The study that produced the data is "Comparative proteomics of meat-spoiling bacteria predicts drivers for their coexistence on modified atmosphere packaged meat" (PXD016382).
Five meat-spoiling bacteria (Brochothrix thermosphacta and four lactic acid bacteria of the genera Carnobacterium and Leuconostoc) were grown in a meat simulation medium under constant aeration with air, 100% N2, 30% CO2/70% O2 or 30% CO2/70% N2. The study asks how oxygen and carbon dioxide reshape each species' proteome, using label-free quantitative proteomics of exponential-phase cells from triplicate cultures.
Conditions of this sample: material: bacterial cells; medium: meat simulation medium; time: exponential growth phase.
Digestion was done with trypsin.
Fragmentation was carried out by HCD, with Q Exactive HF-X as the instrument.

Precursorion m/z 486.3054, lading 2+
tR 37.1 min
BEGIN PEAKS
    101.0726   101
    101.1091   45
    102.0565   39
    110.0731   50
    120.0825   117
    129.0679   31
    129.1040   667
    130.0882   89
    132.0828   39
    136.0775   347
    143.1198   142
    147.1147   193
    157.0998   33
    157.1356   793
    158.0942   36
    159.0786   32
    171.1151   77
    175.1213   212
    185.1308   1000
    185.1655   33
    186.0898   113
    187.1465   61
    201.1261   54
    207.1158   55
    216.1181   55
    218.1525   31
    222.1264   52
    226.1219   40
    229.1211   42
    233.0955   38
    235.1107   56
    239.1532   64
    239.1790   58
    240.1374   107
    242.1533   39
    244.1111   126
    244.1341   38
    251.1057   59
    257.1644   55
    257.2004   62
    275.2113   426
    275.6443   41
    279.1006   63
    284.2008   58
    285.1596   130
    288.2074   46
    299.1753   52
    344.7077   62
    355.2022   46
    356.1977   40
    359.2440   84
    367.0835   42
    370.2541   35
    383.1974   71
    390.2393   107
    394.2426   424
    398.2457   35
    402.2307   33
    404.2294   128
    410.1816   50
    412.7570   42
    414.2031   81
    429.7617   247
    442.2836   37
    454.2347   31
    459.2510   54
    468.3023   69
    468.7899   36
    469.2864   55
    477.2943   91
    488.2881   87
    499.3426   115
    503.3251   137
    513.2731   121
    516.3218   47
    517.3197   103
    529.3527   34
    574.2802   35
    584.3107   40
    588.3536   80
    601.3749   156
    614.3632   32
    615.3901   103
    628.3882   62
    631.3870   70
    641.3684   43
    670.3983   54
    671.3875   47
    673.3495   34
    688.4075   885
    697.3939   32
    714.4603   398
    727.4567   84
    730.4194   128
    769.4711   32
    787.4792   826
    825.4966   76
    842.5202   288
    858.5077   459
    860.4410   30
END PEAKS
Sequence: LAVGQLDKK (99%)
Mods: none | Chemical formula: C43H78N12O13 | Theoretical neutral mass: 970.5811 Da | Error: +15.5 ppm | Share of listed intensity explained: 63% | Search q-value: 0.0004 | Source protein: Large ribosomal subunit protein uL15 (rplO, A0AB35G061) | Location: 110-118 | Organism: Leuconostoc gelidum | Precursor neutral mass: 970.596 Da | Cleavage: one end was not made by the enzyme | Order taken from the database: none
Peak identities:
imm(Q): 101.0726
imm(K): 101.1091
y1-H2O: 129.1040
y1-NH3: 130.0882
int(AV-CO): 143.1198
y1: 147.1147
int(VG): 157.0998
a2: 157.1356
int(GQ-CO): 158.0942
int(AV): 171.1151
b2: 185.1308
int(GQ): 186.0898
int(LD-CO): 201.1261
int(LD): 229.1211
int(QL): 242.1533
int(DK): 244.1341
y2-H2O: 257.2004
y2: 275.2113
b3: 284.2008
int(VGQ): 285.1596
int(GQL): 299.1753
y6++: 344.7077
int(AVGQ): 356.1977
y3: 390.2393
y7++: 394.2426
int(VGQL): 398.2457
int(GQLD): 414.2031
y8++: 429.7617
b5: 469.2864
parent-H2O++: 477.2943
y4: 503.3251
y5-NH3: 614.3632
y5: 631.3870
y6-H2O: 670.3983
y6-NH3: 671.3875
y6: 688.4075
b7: 697.3939
y7-H2O: 769.4711
y7: 787.4792
b8: 825.4966
y8: 858.5077